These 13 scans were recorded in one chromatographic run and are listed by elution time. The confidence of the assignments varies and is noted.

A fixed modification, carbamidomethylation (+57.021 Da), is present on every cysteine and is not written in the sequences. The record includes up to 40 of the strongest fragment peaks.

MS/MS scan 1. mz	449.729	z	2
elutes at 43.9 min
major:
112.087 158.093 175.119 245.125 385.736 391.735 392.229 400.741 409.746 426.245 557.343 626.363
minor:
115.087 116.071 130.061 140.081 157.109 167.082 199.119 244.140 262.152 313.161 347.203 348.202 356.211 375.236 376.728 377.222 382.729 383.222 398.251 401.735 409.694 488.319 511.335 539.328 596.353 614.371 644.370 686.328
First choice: RSS[Phospho]LLSR (confidence 95%)
Modified residues: phosphorylation on S3; Molecular formula: C33H64N13O14P; Share of listed intensity explained: 53%
Peaks accounted for: parent-H3PO4²⁺ = 400.741 | y1 = 175.119 | imm. R-NH3 = 112.087 | y1-NH3 = 158.093 | y2-NH3 = 245.125 | y5-H3PO4 = 557.343 | b6-H3PO4 = 626.363 | b4-H3PO4 = 426.245 | y4 = 488.319 | b3-H3PO4 = 313.161 | b2 = 244.140 | y6-H3PO4 = 644.370 | b5-H3PO4 = 539.328 | y2 = 262.152 | y1-H2O = 157.109 | y3 = 375.236

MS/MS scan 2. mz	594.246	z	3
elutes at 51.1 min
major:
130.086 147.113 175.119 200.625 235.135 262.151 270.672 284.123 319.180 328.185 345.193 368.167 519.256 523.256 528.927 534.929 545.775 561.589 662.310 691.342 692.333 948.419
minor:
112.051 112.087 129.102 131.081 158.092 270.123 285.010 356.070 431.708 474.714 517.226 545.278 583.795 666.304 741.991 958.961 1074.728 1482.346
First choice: RSRS[Phospho]VS[Phospho]PCSNVESR (confidence 95%); alternatively RS[Phospho]RSVS[Phospho]PCSNVESR (confidence 5%)
The peaks do not settle the modification site.
Modified residues: phosphorylation on S4 and phosphorylation on S6; Molecular formula: C62H111N25O30P2S; Share of listed intensity explained: 42%
Peaks accounted for (first sequence): y2 = 262.151 | b4-H3PO4²⁺ = 235.135 | y8 = 948.419 | b6-H3PO4²⁺ = 368.167 | y1 = 175.119 | b4²⁺ = 284.123 | y6 = 691.342 | parent-H3PO4³⁺ = 561.589 | b3²⁺ = 200.625 | y8²⁺ = 474.714 | imm. R-NH3 = 112.087 | y1-NH3 = 158.092 | b5 = 666.304

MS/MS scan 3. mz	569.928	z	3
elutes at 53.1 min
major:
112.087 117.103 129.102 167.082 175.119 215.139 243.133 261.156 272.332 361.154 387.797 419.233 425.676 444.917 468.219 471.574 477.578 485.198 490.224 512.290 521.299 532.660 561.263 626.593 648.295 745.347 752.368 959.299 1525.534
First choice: KGRS[Phospho]PDELPSAGGDGGK (confidence 90%)
Modified residues: phosphorylation on S4; Molecular formula: C66H111N22O29P; Share of listed intensity explained: 52%
Peaks accounted for: y1-H2O = 129.102 | y9 = 745.347 | y8 = 648.295 | y3 = 261.156 | b6²⁺ = 361.154 | y6 = 490.224 | y7 = 561.263 | b7²⁺ = 425.676 | internal-PSAGGD = 485.198 | b7-H3PO4 = 752.368 | imm. R-NH3 = 112.087

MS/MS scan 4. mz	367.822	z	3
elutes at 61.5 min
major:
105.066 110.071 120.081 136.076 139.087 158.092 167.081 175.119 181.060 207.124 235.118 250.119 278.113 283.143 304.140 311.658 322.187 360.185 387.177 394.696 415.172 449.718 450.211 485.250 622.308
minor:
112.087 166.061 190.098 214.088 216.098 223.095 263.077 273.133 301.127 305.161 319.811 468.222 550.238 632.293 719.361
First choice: SQS[Phospho]PHYFR (confidence 99%)
Modified residues: phosphorylation on S3; Molecular formula: C46H65N14O16P; Share of listed intensity explained: 60%
Peaks accounted for: y3 = 485.250 | y1 = 175.119 | y2 = 322.187 | y4²⁺ = 311.658 | y6-H3PO4²⁺ = 394.696 | imm. H = 110.071 | y4 = 622.308 | imm. Y = 136.076 | y5²⁺ = 360.185 | internal-PH-CO = 207.124 | internal-PH = 235.118 | y1-NH3 = 158.092 | imm. F = 120.081 | imm. R-NH3 = 112.087 | y2-NH3 = 305.161 | internal-HY-CO = 273.133 | y3-NH3 = 468.222 | b2 = 216.098 | y5 = 719.361 | internal-HY = 301.127

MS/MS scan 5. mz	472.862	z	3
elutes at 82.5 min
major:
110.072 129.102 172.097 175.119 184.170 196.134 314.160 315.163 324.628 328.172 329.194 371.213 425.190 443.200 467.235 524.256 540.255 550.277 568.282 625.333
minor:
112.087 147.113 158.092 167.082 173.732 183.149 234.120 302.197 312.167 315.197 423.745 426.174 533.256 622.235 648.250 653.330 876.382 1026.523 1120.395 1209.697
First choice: RGNDPLT[Phospho]SS[Phospho]PGR (confidence 40%); alternatively RGNDPLTS[Phospho]S[Phospho]PGR (confidence 35%); alternatively RGNDPLT[Phospho]S[Phospho]SPGR (confidence 20%)
The peaks do not settle the modification site.
Peaks accounted for (first sequence): b4 = 443.200 | b5 = 540.255 | y1 = 175.119 | y3 = 329.194 | b3 = 328.172 | b4-H2O = 425.190 | y1-NH3 = 158.092 | b4-NH3 = 426.174 | y3-NH3 = 312.167 | b6 = 653.330 | imm. R-NH3 = 112.087 | y8-H3PO4 = 876.382

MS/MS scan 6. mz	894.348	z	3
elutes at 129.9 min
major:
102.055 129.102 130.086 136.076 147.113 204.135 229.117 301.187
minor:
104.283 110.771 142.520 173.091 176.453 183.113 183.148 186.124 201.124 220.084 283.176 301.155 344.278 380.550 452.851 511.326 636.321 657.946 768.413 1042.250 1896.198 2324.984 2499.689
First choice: LDSSEM[Oxidation]DHSENEDYTM[Oxidation]SS[Phospho]PLPGK (confidence 35%); alternatively LDSSEM[Oxidation]DHSENEDYTM[Oxidation]S[Phospho]SPLPGK (confidence 10%)
The peaks do not settle the modification site.
Peaks accounted for (first sequence): y3 = 301.187 | y1-H2O = 129.102 | y2 = 204.135 | imm. Y = 136.076 | y1 = 147.113 | y1-NH3 = 130.086 | b2 = 229.117 | imm. E = 102.055 | y5 = 511.326 | y2-H2O = 186.124 | a2 = 201.124 | y3-H2O = 283.176

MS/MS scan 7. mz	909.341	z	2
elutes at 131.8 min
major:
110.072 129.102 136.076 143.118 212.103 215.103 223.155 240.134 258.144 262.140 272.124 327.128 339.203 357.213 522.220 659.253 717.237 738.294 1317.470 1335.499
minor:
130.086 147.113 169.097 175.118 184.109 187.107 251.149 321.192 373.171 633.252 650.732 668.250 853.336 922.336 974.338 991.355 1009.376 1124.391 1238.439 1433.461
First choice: VDGIPNDSS[Phospho]DSEMEDK (confidence 50%); alternatively VDGIPNDS[Phospho]SDSEMEDK (confidence 45%)
The peaks do not settle the modification site.
Peaks accounted for (first sequence): b3 = 272.124 | b2 = 215.103 | y1-H2O = 129.102 | y12-H3PO4 = 1335.499 | internal-PND = 327.128 | y2 = 262.140 | internal-PN = 212.103 | y6 = 738.294 | y12²⁺ = 717.237 | y4 = 522.220 | y12-H3PO4²⁺ = 668.250 | y1 = 147.113 | a2 = 187.107 | y12 = 1433.461 | internal-PN-CO = 184.109 | y1-NH3 = 130.086 | y10-H3PO4 = 1124.391 | y9-H3PO4 = 1009.376 | y3-H2O = 373.171 | y11-H3PO4 = 1238.439 | y8-H3PO4 = 922.336 | y7 = 853.336 | y5-H2O = 633.252

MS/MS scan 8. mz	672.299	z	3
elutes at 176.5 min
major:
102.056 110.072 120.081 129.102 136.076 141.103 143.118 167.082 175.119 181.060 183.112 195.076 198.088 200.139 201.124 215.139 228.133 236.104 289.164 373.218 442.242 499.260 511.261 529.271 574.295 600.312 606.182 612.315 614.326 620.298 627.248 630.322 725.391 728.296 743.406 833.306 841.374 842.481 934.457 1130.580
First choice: NINM[Oxidation]DNDLEVLTSS[Phospho]PTR (confidence 95%)
Modified residues: oxidation on M4 and phosphorylation on S14; Molecular formula: C78H132N23O35PS; Share of listed intensity explained: 52%
Peaks accounted for: y3 = 373.218 | y6-H3PO4 = 630.322 | y1 = 175.119 | a2 = 200.139 | y5-H3PO4 = 529.271 | imm. E = 102.056 | y7-H3PO4 = 743.406 | b7 = 833.306 | y6 = 728.296 | y11-H3PO4²⁺ = 600.312 | y7 = 841.374 | y4-H3PO4 = 442.242 | y5 = 627.248 | internal-LT = 215.139 | b2 = 228.133

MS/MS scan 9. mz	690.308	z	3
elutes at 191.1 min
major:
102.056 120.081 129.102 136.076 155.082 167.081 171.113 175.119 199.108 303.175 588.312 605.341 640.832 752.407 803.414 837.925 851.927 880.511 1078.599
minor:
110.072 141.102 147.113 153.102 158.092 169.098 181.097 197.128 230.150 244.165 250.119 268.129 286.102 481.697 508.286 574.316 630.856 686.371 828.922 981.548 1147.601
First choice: TPS[Phospho]SEEIS[Phospho]PTKFPGLYR (confidence 65%); alternatively T[Phospho]PSSEEIS[Phospho]PTKFPGLYR (confidence 25%); alternatively TPSS[Phospho]EEIS[Phospho]PTKFPGLYR (confidence 5%)
The peaks do not settle the modification site.
Peaks accounted for (first sequence): y5 = 605.341 | y6 = 752.407 | imm. F = 120.081 | b2 = 199.108 | y1 = 175.119 | a2 = 171.113 | y5²⁺ = 303.175 | imm. Y = 136.076 | y7 = 880.511 | internal-PG = 155.082 | y9 = 1078.599 | y14-H3PO4²⁺ = 803.414 | imm. E = 102.056 | y5-NH3 = 588.312 | y10-H3PO4²⁺ = 574.316 | y4 = 508.286 | y11-H3PO4²⁺ = 630.856 | y8 = 981.548 | b2-H2O = 181.097 | b3-H3PO4 = 268.129 | internal-TK = 230.150 | y1-NH3 = 158.092

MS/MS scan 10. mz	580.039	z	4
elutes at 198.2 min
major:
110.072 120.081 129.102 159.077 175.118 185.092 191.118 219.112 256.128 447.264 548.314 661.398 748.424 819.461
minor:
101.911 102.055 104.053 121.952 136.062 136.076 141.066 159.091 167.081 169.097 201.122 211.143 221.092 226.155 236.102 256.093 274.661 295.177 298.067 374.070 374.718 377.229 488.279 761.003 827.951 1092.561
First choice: AFMES[Phospho]PKQILDSAASLTGSKR (confidence 90%)
Modified residues: phosphorylation on S5; Molecular formula: C96H162N27O35PS; Share of listed intensity explained: 70%
Peaks accounted for: imm. F = 120.081 | a2 = 191.118 | y5 = 548.314 | y7 = 748.424 | y1 = 175.118 | y8 = 819.461 | b2 = 219.112 | y6 = 661.398 | y4 = 447.264 | internal-SA = 159.077 | y5²⁺ = 274.661 | internal-SA-H2O = 141.066 | y11 = 1092.561 | y7²⁺ = 374.718 | imm. E = 102.055 | internal-SL = 201.122 | internal-PK = 226.155 | imm. M = 104.053 | y16-NH3²⁺ = 827.951

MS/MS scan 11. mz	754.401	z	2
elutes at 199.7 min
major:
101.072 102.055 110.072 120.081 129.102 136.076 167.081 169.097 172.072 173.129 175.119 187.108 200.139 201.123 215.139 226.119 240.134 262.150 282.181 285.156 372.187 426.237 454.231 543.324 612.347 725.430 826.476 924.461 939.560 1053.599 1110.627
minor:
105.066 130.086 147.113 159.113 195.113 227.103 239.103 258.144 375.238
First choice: VSIGNITLS[Phospho]PAISR (confidence 99%)
Modified residues: phosphorylation on S9; Molecular formula: C62H111N18O23P; Share of listed intensity explained: 74%
Peaks accounted for: y8-H3PO4 = 826.476 | y5 = 543.324 | y11-H3PO4 = 1110.627 | y7-H3PO4 = 725.430 | y2 = 262.150 | internal-SI-CO = 173.129 | y9-H3PO4 = 939.560 | y6-H3PO4 = 612.347 | internal-IGN = 285.156 | y1 = 175.119 | b2 = 187.108 | b2-H2O = 169.097 | internal-SI = 201.123 | y8 = 924.461 | y10-H3PO4 = 1053.599 | b3-H2O = 282.181 | b5-NH3 = 454.231 | internal-GN = 172.072 | internal-SIGN = 372.187 | internal-IT = 215.139 | internal-SIG-H2O = 240.134 | a2 = 159.113 | y3 = 375.238 | internal-SIG = 258.144

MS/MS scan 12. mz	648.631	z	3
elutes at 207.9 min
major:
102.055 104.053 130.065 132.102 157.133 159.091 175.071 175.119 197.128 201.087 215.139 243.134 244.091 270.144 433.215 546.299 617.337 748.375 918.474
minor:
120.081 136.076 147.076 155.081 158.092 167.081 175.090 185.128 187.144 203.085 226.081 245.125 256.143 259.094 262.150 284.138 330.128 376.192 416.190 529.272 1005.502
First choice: SSLNSS[Phospho]PWSGLMALGNSR (confidence 75%); alternatively SSLNS[Phospho]SPWSGLMALGNSR (confidence 15%)
The peaks do not settle the modification site.
Peaks accounted for (first sequence): y4 = 433.215 | y6 = 617.337 | y5 = 546.299 | y7 = 748.375 | imm. M = 104.053 | y1 = 175.119 | y9 = 918.474 | b3-H2O = 270.144 | internal-AL-CO = 157.133 | b2 = 175.071 | imm. W = 159.091 | y2-NH3 = 245.125 | y10 = 1005.502 | y4-NH3 = 416.190 | y1-NH3 = 158.092 | a2 = 147.076 | internal-PW-CO = 256.143 | internal-PW = 284.138 | internal-MA-CO = 175.090 | internal-MA = 203.085 | y5-NH3 = 529.272 | y2 = 262.150 | y3 = 376.192 | internal-AL = 185.128

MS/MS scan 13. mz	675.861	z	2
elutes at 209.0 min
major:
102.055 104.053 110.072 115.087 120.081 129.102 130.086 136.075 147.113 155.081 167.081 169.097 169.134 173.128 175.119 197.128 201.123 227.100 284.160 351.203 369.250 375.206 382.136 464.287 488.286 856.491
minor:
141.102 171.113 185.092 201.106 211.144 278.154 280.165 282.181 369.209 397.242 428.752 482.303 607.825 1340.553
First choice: SLT[Phospho]LPALSLPMK (confidence 95%)
Modified residues: phosphorylation on T3; Molecular formula: C58H104N13O19PS; Share of listed intensity explained: 58%
Peaks accounted for: a2 = 173.128 | b3-H3PO4 = 284.160 | y3 = 375.206 | y8 = 856.491 | b2 = 201.123 | y1 = 147.113 | y1-H2O = 129.102 | y1-NH3 = 130.086 | internal-PA = 169.097 | y4 = 488.286 | imm. M = 104.053 | b3 = 382.136 | b4-H3PO4 = 397.242 | internal-PALS = 369.209 | y2 = 278.154 | internal-PA-CO = 141.102 | y8²⁺ = 428.752 | internal-LP = 211.144 | internal-LPA = 282.181

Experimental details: Biological source: Homo sapiens. The sample: health: multiple myeloma; strain: MM.1S; extract: phosphopeptide enrichment (Fe3+-IMAC). Protein cleavage by trypsin. Measured on Q Exactive Plus (HCD).